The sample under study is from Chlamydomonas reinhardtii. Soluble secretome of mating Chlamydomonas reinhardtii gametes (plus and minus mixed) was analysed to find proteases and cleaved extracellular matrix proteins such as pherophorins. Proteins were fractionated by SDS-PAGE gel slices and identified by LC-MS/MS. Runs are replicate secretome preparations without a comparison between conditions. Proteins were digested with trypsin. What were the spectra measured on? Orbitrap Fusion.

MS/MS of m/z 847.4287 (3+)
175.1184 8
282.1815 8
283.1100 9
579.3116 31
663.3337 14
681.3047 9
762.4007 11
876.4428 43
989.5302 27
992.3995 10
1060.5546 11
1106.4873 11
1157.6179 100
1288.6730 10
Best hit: LYEM(ox)QANGSLLFPAINVNDSVTK
Posterior probability: 0.90
Monoisotopic mass: 2539.2628 Da | Mass error: +0.6 ppm | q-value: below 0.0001 | From protein: Adenosylhomocysteinase (CHLRE_03g204250v5, A8IXE0) | Residues: 212-234 | Protein's organism: Chlamydomonas reinhardtii | Precursor neutral mass: 2539.264 Da
Annotation: int PAI 282.1815; y_11(2+) 579.3116; y_6 663.3337; y_7 762.4007; y_8 876.4428; y_9 989.5302; y_10 1060.5546; b_10-NH3 1106.4873; y_11 1157.6179